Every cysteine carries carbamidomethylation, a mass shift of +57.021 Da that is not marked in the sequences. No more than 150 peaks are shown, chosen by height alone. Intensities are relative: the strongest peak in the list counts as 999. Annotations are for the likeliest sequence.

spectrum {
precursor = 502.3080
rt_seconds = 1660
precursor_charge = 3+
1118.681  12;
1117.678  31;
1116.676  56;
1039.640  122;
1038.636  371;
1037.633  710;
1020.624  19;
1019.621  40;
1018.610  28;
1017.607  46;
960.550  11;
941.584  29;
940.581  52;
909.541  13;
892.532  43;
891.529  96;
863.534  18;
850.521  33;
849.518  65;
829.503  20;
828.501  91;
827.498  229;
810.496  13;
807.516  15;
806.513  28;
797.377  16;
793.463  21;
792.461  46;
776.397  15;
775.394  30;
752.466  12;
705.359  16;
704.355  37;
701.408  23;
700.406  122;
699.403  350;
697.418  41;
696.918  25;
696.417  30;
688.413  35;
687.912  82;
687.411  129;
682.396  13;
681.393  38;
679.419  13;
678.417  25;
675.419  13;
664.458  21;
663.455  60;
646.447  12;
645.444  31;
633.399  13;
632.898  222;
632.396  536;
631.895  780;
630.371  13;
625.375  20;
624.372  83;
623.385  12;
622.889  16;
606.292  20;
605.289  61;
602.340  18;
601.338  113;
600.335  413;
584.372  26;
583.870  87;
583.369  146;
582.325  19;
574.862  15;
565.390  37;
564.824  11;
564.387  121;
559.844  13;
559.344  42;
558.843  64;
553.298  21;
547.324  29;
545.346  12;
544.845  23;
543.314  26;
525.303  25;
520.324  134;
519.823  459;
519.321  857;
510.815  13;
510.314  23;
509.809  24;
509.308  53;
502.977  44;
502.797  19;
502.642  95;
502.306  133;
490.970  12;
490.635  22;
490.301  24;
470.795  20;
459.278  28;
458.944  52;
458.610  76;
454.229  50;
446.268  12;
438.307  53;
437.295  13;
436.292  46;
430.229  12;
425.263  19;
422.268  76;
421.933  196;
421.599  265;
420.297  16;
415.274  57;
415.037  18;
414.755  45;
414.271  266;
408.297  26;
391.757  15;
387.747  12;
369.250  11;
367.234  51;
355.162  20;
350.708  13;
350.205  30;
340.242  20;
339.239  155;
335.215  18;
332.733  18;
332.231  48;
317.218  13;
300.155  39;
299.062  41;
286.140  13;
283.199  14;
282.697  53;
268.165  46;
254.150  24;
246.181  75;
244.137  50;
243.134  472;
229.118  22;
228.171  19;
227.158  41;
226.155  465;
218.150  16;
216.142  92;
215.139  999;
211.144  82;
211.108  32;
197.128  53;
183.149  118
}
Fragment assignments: a2+ 215.139, y10++ 519.321, y12++ 631.895, y10+ 1037.633, y12++ isotope 632.396, b2+ 243.134, internal PK 226.155, y10++ isotope 519.823, y6+ 600.335, y10+ isotope 1038.636, y7+ 699.403, y4+ 414.271, y12+++ 421.599, y8+ 827.498, y12++ 2nd isotope 632.898, y12+++ isotope 421.933, internal KPI 339.239, y11++ 583.369, y10++ 2nd isotope 520.324, parent+++ 502.306, y13-H2O++ 687.411, y7+ isotope 700.406, y10+ 2nd isotope 1039.640, internal PKPIK 564.387, internal PI-CO 183.149, y6+ isotope 601.338, parent+++ isotope 502.642, a2+ isotope 216.142, y8+ isotope 828.501, y11++ isotope 583.870, internal PIKVGE 624.372, y13-H2O++ isotope 687.912, internal PI 211.144, y12+++ 2nd isotope 422.268, y2+ 246.181, internal PKPIKV 663.455, y4+ isotope 415.274, internal PIKV 438.307, y9+ 940.581, b2+ isotope 244.137, internal PKPI 436.292, internal PAV 268.165, parent+++ 2nd isotope 502.977, internal PK isotope 227.158, y10-H2O+ 1019.621, y7-H2O+ 681.393, internal PKPIK isotope 565.390, y13-H2O++ 2nd isotope 688.413, y7++ 350.205, y13++ 696.417, b5-H2O+ 547.324, y9+ isotope 941.584, b7+ 806.513, y11++ 2nd isotope 584.372, y5+ 543.314, y13++ isotope 696.918, y5-H2O+ 525.303, b6+ 678.417, y7+ 2nd isotope 701.408, internal PKPIKV isotope 664.458, internal KPI isotope 340.242, internal GEPA 355.162, y9++ 470.795, y8+ 2nd isotope 829.503, internal PIKVGE isotope 625.375, y10-H2O+ isotope 1020.624, y2-H2O+ 228.171, y6-H2O+ 582.325, y6+ 2nd isotope 602.340, y12-H2O++ 622.889, b7+ isotope 807.516, b12++ 630.371, internal PKPI isotope 437.295, internal VGE 286.140, y12++ 3rd isotope 633.399, y7++ isotope 350.708, y7-H2O+ isotope 682.396, y3+ 317.218, b6+ isotope 679.419, y12-H2O++ isotope 623.385
Best hit: LEPKPIKVGEPAVK (99%)
Modifications: none
Error: -0.2 ppm
Share of listed intensity explained: 84%
Bonds covered: 12 of 13
From protein: Letm1 RBD domain-containing protein (CTHT_0073430, G0SHU7)
Location: 100-113
Protein's organism: Chaetomium thermophilum
Measured neutral mass: 1503.902 Da
Stretches of unproven order: V13-K14
Apparently also in the isolation window: AKRPMIIVGSGVTEHPDAK [z=4] - y2+ 218.150, y4+ 430.229, b6+ 697.418, y7+ 797.377, b7+ 810.496

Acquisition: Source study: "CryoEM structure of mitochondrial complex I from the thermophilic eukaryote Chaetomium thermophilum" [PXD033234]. Material from Thermochaetoides thermophila was analysed. Purified complex I reduced with TCEP, alkylated with IAA, digested on S-Trap, C18 desalted; nanoLC on 50 cm C18 column, 45 min gradient, Orbitrap Fusion Lumos data-dependent HCD. Sample details: material: purified mitochondrial complex I. The sample was digested using trypsin. Spectra were acquired by HCD fragmentation; the instrument was Orbitrap Fusion Lumos.